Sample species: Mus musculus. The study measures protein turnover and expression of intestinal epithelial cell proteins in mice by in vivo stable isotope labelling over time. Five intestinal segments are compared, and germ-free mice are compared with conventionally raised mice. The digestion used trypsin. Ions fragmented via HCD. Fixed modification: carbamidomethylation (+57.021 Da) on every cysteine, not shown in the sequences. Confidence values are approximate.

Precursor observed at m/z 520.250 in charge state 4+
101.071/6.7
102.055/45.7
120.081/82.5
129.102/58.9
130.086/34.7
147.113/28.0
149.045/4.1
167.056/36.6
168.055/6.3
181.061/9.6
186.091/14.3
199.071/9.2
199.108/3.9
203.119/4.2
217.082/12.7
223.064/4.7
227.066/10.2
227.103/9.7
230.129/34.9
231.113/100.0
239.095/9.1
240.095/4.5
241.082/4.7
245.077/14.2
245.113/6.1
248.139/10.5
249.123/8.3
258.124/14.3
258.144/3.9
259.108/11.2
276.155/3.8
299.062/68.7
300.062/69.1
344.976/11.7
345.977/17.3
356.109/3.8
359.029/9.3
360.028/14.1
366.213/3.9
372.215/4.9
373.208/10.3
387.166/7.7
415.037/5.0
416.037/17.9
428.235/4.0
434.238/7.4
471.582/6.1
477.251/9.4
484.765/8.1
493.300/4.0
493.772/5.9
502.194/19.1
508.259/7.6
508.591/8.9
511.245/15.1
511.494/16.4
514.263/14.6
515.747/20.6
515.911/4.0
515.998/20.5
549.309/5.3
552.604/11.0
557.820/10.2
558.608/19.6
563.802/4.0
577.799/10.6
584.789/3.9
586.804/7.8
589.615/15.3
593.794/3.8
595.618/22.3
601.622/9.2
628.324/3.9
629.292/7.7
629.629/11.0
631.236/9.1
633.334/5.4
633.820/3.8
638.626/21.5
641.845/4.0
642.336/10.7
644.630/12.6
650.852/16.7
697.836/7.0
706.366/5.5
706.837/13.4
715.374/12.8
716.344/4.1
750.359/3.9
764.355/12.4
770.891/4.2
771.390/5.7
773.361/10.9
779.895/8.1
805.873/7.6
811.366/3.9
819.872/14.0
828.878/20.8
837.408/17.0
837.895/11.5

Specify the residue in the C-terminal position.
Lysine (K)

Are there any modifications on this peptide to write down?
Modifications to report: none.

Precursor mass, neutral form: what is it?
Result 2076.971 Da; calc: (m/z − 1.00728) × 4.

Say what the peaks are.
101.07 a1; 102.06 E immonium; 120.08 F immonium; 129.10 y1-H2O; 130.09 y1-NH3; 147.11 y1; 248.14 a2; 258.12 b2-H2O; 258.14 y2-H2O; 259.11 b2-NH3; 276.16 y2; 372.22 y9+++; 373.21 y3; 387.17 b3-H2O; 434.24 y11+++; 477.25 y12+++; 493.30 y8++; 502.19 b4-H2O; 515.75 precursor-H2O++++; 516.00 precursor-NH3++++; 549.31 y9-NH3++; 557.82 y9++; 558.61 y14+++; 631.24 b5-H2O; 641.85 y11-H2O++; 642.34 y11-NH3++; 644.63 b16+++; 650.85 y11++; 706.37 y12-H2O++; 715.37 y12++; 770.89 y13-H2O++; 771.39 y13-H2O++ 13C; 779.90 y13++; 837.41 y14++

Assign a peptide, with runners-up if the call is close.
1. QFEDEEGEERTRAKPEK 99%

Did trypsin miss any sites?
Yes, 2; the enzyme did not cut after R10 and R12.

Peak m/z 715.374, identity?
You are looking at y12++ at m/z 715.374, which corresponds to the last 12 residues (EGEERTRAKPEK), charge 2+.

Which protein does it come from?
Apoptotic chromatin condensation inducer in the nucleus (Acin1, Q9JIX8), residues 305 to 321.

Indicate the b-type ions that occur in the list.
b16.